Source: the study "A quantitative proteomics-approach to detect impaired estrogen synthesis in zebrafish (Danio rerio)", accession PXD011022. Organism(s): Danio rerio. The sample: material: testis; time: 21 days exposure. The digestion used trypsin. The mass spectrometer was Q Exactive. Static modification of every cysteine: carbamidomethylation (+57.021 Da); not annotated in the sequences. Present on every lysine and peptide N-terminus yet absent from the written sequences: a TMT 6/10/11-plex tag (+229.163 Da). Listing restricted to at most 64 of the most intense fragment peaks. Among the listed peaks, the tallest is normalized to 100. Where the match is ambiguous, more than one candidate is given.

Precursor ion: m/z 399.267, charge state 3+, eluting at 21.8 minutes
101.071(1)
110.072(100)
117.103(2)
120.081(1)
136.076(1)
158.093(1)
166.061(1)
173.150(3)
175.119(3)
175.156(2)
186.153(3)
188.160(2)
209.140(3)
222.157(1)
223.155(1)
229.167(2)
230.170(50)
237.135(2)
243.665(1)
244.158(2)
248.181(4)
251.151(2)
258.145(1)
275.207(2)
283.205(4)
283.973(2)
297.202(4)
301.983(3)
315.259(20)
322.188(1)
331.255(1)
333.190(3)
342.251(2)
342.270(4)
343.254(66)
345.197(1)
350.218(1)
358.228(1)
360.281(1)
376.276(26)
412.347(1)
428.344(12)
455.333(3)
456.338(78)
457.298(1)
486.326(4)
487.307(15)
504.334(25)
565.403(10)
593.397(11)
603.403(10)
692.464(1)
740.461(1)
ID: LLHGGLK
Match confidence: 40%
Also possible: LIHAGVK (confidence 15%); ILHLGGK (confidence 5%); none of these (confidence 40%)
Another sequence also explains some of the peaks.
What each peak is under the best match: 376.276 (y1), 603.403 (y4), 740.461 (y5), 343.254 (b1), 456.338 (b2), 593.397 (b3), 297.202 (b3^2+), 315.259 (a1), 428.344 (a2), 565.403 (a3), 223.155 (int. LH-CO), 251.151 (int. LH), 110.072 (H immonium), 230.170 (intact tag)